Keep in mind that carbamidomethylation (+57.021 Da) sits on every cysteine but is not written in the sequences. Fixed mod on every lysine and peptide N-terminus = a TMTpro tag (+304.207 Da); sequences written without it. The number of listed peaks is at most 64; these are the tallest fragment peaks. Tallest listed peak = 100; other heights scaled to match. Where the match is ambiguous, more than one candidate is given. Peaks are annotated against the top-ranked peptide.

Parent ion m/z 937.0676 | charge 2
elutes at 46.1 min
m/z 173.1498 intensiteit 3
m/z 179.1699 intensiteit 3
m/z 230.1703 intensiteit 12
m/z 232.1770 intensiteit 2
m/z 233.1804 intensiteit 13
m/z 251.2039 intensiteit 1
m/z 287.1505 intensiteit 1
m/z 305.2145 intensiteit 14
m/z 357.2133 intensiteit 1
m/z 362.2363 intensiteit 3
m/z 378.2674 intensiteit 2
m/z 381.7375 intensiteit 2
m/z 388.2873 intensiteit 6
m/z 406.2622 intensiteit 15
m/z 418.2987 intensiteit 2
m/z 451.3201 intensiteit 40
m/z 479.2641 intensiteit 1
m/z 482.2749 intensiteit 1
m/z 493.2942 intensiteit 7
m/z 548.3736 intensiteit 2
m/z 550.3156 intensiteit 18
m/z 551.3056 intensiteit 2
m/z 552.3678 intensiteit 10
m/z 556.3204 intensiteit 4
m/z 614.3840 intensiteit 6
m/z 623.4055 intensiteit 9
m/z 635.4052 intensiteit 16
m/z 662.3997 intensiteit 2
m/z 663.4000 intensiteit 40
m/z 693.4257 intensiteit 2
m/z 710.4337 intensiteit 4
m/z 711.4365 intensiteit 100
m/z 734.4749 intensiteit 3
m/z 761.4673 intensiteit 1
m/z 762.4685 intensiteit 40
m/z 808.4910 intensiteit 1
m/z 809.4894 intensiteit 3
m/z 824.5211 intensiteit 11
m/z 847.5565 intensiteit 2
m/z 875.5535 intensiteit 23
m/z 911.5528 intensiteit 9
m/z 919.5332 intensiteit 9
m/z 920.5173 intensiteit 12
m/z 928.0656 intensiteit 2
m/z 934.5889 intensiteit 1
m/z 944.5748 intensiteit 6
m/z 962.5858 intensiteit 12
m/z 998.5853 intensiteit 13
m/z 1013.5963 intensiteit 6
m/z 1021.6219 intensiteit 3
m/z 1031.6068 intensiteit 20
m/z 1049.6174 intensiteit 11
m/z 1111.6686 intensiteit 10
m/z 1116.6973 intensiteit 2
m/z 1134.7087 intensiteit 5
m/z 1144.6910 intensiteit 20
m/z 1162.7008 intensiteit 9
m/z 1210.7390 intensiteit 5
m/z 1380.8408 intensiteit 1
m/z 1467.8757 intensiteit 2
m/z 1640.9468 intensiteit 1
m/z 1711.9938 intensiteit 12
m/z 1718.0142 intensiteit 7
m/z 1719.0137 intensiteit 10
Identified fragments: 451.3201 -> y1+, 614.3840 -> y2+, 711.4365 -> y3+, 824.5211 -> y4+, 911.5528 -> y5+, 998.5853 -> y6+, 1111.6686 -> y7+, 1210.7390 -> y8+, 1380.8408 -> y10+, 1467.8757 -> y11+, 406.2622 -> b1+, 493.2942 -> b2+, 550.3156 -> b3+, 663.4000 -> b4+, 762.4685 -> b5+, 875.5535 -> b6+, 962.5858 -> b7+, 1049.6174 -> b8+, 1162.7008 -> b9+, 693.4257 -> y3-H2O+, 944.5748 -> b7-H2O+, 1031.6068 -> b8-H2O+, 1144.6910 -> b9-H2O+, 378.2674 -> a1+, 635.4052 -> a4+, 734.4749 -> a5+, 847.5565 -> a6+, 934.5889 -> a7+, 1021.6219 -> a8+, 1134.7087 -> a9+, 928.0656 -> precursor-H2O++, 357.2133 -> int. SGIV, 305.2145 -> tag ion
Potential peptides:
1) TSGIVLSSLPYK	firm, 99%
Calculated mass: 1872.1217 Da
Intensity explained: 76%
Cleavages seen: 11 of 11
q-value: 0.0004
Protein's organism: Homo sapiens
Measured neutral mass: 1872.121 Da

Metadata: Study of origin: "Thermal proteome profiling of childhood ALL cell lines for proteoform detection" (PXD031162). The analysed material came from Homo sapiens. Recorded for this sample: material: cells; health: childhood B cell precursor acute lymphoblastic leukemia; extract: soluble protein after heat treatment; fraction: 56. Digestion was done with trypsin. MS/MS on Q Exactive HF, fragmentation by HCD.